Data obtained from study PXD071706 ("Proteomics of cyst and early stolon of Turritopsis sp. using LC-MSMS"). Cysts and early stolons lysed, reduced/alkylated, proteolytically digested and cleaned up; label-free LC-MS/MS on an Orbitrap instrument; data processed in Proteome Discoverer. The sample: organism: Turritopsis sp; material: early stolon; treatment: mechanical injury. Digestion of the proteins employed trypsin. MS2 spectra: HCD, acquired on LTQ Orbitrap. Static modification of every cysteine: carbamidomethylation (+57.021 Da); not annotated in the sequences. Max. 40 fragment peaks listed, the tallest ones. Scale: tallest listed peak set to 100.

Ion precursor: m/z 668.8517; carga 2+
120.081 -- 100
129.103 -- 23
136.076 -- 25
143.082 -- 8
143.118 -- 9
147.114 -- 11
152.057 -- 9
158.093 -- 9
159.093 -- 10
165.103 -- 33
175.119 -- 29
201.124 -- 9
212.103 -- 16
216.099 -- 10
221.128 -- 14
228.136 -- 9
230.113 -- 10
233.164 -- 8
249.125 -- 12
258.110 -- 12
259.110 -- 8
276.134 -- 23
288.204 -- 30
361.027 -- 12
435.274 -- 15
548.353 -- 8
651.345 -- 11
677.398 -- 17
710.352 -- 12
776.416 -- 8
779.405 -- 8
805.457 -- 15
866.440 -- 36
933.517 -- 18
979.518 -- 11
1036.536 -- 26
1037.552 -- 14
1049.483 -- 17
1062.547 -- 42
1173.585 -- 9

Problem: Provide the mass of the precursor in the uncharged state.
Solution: Multiplying (m/z − 1.00728) by 2 gives a neutral mass of 1335.689 Da.

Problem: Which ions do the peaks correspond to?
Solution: y1 +R 175.12 | y5 651.35 | y6 +Q 779.41 | y7 +S 866.44 | y8 +L 979.52 | y9 +G 1036.54 | b2 +AA 143.08 | b3 +S 230.11 | y1-NH3 158.09 | b3-H2O 212.10 | internal-SAG 216.10 | F immonium 120.08

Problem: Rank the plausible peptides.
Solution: AASAGLSQSLFER - very strong, 99%

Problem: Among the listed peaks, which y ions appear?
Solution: y1, y5, y6, y7, y8 and y9.

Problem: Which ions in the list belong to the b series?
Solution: b2 and b3.

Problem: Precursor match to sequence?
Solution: The calculated m/z comes out at 668.8464, for an error of +7.9 ppm.